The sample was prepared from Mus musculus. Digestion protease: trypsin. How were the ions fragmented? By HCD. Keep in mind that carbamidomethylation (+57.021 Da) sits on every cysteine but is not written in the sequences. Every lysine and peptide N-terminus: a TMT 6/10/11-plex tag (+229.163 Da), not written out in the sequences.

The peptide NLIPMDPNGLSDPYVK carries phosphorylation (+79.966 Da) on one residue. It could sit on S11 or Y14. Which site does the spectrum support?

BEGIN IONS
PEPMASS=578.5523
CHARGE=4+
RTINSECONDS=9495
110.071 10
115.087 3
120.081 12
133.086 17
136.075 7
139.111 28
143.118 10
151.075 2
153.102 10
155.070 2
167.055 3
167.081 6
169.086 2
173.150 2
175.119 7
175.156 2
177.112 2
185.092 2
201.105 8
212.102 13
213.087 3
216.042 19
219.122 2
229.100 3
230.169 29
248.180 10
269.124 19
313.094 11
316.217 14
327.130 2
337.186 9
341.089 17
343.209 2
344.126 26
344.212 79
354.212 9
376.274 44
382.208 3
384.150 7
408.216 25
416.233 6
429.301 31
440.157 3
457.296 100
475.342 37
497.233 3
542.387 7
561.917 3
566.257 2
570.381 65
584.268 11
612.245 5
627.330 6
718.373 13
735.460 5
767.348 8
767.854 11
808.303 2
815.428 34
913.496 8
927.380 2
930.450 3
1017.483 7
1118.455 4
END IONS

The site is Y14, that is, NLIPMDPNGLSDPY(+79.97)VK. ion(s): y4^2+ at 408.216, y3 at 718.373 and y4 at 815.428 | fits: Y14 | does not fit: S11.

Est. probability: 99%
Assigned peaks:
  376.27 y1
  475.34 y2
  718.37 y3
  815.43 y4
  408.22 y4^2+
  930.45 y5
  1017.48 y6
  344.21 b1
  457.30 b2
  570.38 b3
  913.50 b6
  316.22 a1
  429.30 a2
  542.39 a3
  185.09 internal DP-CO
  201.11 internal PM-CO
  212.10 internal PN
  213.09 internal DP
  229.10 internal PM
  269.12 internal PNG
  313.09 internal PY(+79.97)-CO
  327.13 internal DPN
  341.09 internal PY(+79.97)
  344.13 internal PMD
  382.21 internal PNGL
  384.15 internal DPNG
  440.16 internal PY(+79.97)V
  584.27 internal PNGLSD
  612.25 internal PMDPNG
  136.08 Imm-Y
  216.04 Imm-Y(ph)
  230.17 intact tag